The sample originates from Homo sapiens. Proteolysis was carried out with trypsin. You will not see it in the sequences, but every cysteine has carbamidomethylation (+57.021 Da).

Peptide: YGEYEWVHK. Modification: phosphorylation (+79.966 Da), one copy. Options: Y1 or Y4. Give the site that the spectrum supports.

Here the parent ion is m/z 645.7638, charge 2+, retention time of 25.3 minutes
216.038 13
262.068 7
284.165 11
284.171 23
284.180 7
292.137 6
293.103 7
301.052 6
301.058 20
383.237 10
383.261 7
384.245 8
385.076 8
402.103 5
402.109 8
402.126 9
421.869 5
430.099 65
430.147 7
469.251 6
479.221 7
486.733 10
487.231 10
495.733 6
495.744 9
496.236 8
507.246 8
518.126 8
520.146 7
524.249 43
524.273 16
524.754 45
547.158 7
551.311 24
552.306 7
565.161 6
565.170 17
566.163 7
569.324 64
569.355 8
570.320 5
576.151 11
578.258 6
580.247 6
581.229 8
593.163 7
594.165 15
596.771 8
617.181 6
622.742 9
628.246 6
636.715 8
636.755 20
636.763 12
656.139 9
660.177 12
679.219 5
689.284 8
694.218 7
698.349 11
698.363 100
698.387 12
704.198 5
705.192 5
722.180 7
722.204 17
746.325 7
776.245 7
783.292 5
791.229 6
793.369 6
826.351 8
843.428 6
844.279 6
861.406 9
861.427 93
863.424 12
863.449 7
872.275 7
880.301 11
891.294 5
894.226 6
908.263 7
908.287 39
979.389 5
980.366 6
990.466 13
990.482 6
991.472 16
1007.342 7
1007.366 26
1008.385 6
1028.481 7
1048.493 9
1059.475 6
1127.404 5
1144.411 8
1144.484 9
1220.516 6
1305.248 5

Agreement with b3 at 430.099, y8 2+ at 524.249 and y6 at 861.427 is found for Y1 but not for Y4. Site: Y1. Peptide: Y(+79.97)GEYEWVHK.

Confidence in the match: 0.99
Identified fragments:
- y2, 284.17
- y3, 383.24
- y4, 569.32
- y5, 698.36
- y6, 861.43
- y7, 990.47
- y7 2+, 495.73
- y8 2+, 524.25
- b2, 301.06
- b3, 430.10
- b4, 593.16
- b5, 722.20
- b6, 908.29
- b7, 1007.37
- b8, 1144.41
- y4-H2O, 551.31
- y7-H2O 2+, 486.73
- y7-NH3 2+, 487.23
- b5-H2O, 704.20
- a1, 216.04
- a3, 402.11
- a4, 565.17
- precursor-H3PO4 2+, 596.77
- precursor-H2O 2+, 636.76
- int. YEWV, 578.26
- y8 2+ iso1, 524.75